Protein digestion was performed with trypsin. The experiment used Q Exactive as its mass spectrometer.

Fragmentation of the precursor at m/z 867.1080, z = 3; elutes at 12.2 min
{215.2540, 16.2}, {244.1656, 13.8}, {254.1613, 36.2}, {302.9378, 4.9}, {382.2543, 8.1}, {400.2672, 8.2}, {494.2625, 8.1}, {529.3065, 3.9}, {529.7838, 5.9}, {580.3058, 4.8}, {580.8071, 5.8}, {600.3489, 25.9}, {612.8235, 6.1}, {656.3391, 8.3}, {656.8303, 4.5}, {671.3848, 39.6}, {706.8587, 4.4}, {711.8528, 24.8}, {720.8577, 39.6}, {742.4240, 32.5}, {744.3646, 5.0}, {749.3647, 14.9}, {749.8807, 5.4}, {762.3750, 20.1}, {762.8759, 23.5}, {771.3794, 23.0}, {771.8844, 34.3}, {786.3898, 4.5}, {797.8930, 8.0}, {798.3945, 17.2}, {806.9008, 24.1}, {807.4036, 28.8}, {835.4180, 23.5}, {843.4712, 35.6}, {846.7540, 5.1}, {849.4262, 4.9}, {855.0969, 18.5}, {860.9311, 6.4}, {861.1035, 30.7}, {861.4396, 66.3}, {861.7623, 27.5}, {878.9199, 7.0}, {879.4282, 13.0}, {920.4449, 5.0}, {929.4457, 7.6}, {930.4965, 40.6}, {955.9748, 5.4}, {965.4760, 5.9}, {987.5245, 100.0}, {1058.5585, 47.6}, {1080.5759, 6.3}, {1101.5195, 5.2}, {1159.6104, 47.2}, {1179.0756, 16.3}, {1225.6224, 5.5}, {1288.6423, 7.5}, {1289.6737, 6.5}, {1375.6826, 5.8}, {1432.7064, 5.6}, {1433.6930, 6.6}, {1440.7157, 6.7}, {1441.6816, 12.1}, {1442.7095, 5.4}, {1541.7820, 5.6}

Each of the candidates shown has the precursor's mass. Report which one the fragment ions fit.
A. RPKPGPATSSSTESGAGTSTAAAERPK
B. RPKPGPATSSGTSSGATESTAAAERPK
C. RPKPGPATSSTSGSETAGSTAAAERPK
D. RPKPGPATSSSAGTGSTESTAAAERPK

C

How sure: near certain, 99%
Fragment matches: 244.1656 (y2), 400.2672 (y3), 529.3065 (y4), 600.3489 (y5), 671.3848 (y6), 742.4240 (y7), 843.4712 (y8), 930.4965 (y9), 987.5245 (y10), 494.2625 (y10^2+), 1058.5585 (y11), 529.7838 (y11^2+), 1159.6104 (y12), 580.3058 (y12^2+), 1288.6423 (y13), 1375.6826 (y14), 1432.7064 (y15), 254.1613 (b2), 382.2543 (b3), 1080.5759 (b11), 612.8235 (b13^2+), 656.3391 (b14^2+), 1440.7157 (b15), 720.8577 (b15^2+), 1541.7820 (b16), 771.3794 (b16^2+), 806.9008 (b17^2+), 835.4180 (b18^2+), 878.9199 (b19^2+), 929.4457 (b20^2+), 711.8528 (b15-18^2+), 762.3750 (b16-18^2+), 762.8759 (b16-17^2+), 797.8930 (b17-18^2+), 798.3945 (b17-17^2+), 920.4449 (b20-18^2+), 955.9748 (b21-18^2+), 861.1035 (parent-18^3+), 861.4396 (parent-17^3+), 580.8071 (y12^2+ M+1), 771.8844 (b16^2+ M+1), 807.4036 (b17^2+ M+1), 879.4282 (b19^2+ M+1)